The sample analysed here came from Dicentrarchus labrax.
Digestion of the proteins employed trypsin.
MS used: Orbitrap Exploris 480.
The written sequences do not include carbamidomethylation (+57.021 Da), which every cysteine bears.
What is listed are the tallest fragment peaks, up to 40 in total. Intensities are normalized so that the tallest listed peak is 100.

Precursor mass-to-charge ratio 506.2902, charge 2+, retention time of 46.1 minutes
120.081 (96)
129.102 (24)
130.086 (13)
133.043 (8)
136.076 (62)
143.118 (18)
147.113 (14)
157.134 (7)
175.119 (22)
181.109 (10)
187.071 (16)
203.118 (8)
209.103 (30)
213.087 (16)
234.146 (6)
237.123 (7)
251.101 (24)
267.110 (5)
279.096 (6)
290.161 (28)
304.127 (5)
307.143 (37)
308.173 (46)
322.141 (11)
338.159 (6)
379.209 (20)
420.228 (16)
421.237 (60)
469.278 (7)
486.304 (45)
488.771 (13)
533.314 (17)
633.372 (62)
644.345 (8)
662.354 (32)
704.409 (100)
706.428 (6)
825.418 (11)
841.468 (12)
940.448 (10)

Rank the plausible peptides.
- GLHAFPITR (0.99)

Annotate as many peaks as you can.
{"y1": 175.119, "y4": 486.304, "y5": 633.372, "y6": 704.409, "y7": 841.468, "y7^2": 421.237, "b3": 308.173, "b4": 379.209, "y4-NH3": 469.278, "b3-H2O": 290.161, "a2": 143.118, "HA-CO internal": 181.109, "HA internal": 209.103, "F immonium": 120.081}

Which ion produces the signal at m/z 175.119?
The annotation at m/z 175.119 is y1, which stands for the last residue (R), charge 1+.

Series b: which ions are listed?
b3 and b4.

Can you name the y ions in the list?
y1, y4, y5, y6 and y7.